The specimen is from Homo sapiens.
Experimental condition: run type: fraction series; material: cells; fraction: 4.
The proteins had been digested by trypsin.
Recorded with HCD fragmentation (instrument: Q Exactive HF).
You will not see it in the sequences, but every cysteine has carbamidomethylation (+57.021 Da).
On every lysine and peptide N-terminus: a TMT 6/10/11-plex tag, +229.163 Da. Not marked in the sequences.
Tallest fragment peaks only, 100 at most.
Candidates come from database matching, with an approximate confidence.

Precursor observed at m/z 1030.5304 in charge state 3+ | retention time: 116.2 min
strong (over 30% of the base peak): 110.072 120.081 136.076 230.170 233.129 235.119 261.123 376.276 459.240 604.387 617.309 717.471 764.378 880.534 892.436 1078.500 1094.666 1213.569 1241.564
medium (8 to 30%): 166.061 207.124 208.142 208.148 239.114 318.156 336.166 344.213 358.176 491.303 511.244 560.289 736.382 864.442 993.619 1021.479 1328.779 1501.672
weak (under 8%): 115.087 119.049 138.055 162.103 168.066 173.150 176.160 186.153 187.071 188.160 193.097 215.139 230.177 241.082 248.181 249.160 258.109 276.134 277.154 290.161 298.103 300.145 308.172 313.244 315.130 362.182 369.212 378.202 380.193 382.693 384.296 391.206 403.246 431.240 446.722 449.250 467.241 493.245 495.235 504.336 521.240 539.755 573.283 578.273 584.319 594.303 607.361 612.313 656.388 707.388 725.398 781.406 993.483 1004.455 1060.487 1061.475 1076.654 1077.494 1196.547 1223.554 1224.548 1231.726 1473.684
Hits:
1. NDTGFQEGYPYPYPHTLYLLDK (almost certain)
Mods: only the fixed ones
Monoisotopic mass: 3088.5588 Da
Share of listed intensity explained: 85%
Bond coverage: 19 of 21
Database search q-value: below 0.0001
Source protein: Large ribosomal subunit protein mL37 (MRPL37, Q9BZE1)
Taxon: Homo sapiens
Measured neutral mass: 3088.569 Da
Stretches of unproven order: P10-Y11, P12-Y13
Ion assignments:
110.072	immonium H
120.081	immonium F
136.076	immonium Y
187.071	int EG
207.124	int PH-CO
215.139	int TL
230.170	whole tag
233.129	int YP-CO
235.119	int PH
239.114	int HT
249.160	int LY-CO
258.109	int QE
261.123	int YP
276.134	int FQ
277.154	int LY
315.130	int QEG
318.156	int PHT-H2O
336.166	int PHT
344.213	b1
358.176	int PYP
376.276	y1
378.202	int TLY
449.250	int PHTL
459.240	b2
491.303	y2
495.235	int PYPH
521.240	int YPYP
560.289	b3
604.387	y3
607.361	y8-H2O^2+
612.313	int PHTLY
617.309	b4
717.471	y4
725.398	int PHTLYL
736.382	a5
764.378	b5
864.442	a6
880.534	y5
892.436	b6
993.483	a7
993.619	y6
1004.455	b7-NH3
1021.479	b7
1060.487	b8-H2O
1061.475	b8-NH3
1076.654	y7-H2O
1078.500	b8
1094.666	y7
1213.569	a9
1223.554	b9-H2O
1224.548	b9-NH3
1231.726	y8
1241.564	b9
1328.779	y9
1473.684	a11
1501.672	b11